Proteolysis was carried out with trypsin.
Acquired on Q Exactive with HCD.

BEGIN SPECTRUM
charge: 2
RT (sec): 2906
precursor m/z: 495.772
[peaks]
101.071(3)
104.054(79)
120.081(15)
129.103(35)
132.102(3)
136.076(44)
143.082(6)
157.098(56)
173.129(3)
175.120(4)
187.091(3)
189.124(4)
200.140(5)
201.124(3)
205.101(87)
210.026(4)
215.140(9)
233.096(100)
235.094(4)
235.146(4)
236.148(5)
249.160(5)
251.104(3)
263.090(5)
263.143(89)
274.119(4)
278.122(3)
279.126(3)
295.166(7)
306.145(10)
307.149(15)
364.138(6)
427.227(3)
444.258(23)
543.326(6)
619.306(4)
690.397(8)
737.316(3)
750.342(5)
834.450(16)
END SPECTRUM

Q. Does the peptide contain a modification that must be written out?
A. No modification to report.

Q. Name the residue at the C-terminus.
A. Arginine, i.e. R.

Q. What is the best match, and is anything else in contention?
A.
- GVGSFVPATR, near certain, 99%

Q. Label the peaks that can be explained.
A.
- y1, 175.12
- y4, 444.26
- y5, 543.33
- y6, 690.40
- y8, 834.45
- b2, 157.10
- y4-NH3, 427.23
- a2, 129.10
- imm F, 120.08

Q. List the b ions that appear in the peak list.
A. b2.

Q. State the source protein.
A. Protein LTV1 homolog (AXG93_1865s1110, A0A176WH87), residues 152 to 161.

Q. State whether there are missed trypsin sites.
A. No, none.

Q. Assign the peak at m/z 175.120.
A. m/z: 175.120 | Ion: y1 | Description: the last residue (R), charge 1+